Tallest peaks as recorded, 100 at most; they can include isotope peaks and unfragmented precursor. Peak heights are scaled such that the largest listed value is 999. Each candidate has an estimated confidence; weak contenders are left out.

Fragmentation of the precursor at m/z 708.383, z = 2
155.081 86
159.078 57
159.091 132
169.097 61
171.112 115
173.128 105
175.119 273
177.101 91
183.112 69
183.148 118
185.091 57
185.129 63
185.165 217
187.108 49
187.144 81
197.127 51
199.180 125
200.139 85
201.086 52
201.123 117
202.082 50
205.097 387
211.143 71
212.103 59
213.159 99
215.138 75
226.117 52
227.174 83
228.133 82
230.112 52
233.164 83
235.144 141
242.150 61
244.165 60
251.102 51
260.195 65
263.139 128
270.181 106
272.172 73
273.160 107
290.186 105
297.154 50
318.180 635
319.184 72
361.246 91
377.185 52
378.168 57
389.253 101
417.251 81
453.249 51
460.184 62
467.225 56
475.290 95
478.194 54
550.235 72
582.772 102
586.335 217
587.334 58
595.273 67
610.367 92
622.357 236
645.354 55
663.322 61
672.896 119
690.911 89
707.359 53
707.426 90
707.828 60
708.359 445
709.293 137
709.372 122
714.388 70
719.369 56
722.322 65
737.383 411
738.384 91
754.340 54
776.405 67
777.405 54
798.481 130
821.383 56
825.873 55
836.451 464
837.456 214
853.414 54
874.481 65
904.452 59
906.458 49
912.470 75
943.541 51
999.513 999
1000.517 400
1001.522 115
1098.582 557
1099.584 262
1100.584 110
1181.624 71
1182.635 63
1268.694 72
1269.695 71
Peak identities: 260.195 is y2, 361.246 is y3, 475.290 is y4, 622.357 is y5, 737.383 is y6, 836.451 is y7, 999.513 is y8, 1098.582 is y9, 1268.694 is y11, 205.097 is b2, 318.180 is b3, 417.251 is b4, 719.369 is y6-H2O, 776.405 is b7-H2O, 177.101 is a2, 290.186 is a3, 389.253 is a4, 171.112 is int GI, 185.165 is int IV-CO, 187.144 is int TL-CO, 197.127 is int TL-H2O, 213.159 is int IV, 215.138 is int TL, 235.144 is int VY-CO, 263.139 is int VY, 270.181 is int GIV, 378.168 is int YVD, 478.194 is int DFNT, 319.184 is b3 M+1, 738.384 is y6 M+1, 777.405 is b7-H2O M+1, 837.456 is y7 M+1, 1000.517 is y8 M+1, 1001.522 is y8 M+2, 1099.584 is y9 M+1, 1100.584 is y9 M+2, 1269.695 is y11 M+1
Candidate sequences: {"FGIVYVDFNTLK": "99%"}
Precursor neutral mass: 1414.751 Da
Order not shown by the fragments: L11-K12

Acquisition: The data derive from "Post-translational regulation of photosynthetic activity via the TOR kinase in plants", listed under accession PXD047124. Taxonomy: Nicotiana benthamiana. Sample details: material: leaf; treatment: AZD-8055 (TOR inhibitor); dose: 10 µM. The protein sample was treated with trypsin for digestion. Run on Q Exactive, fragmented with HCD.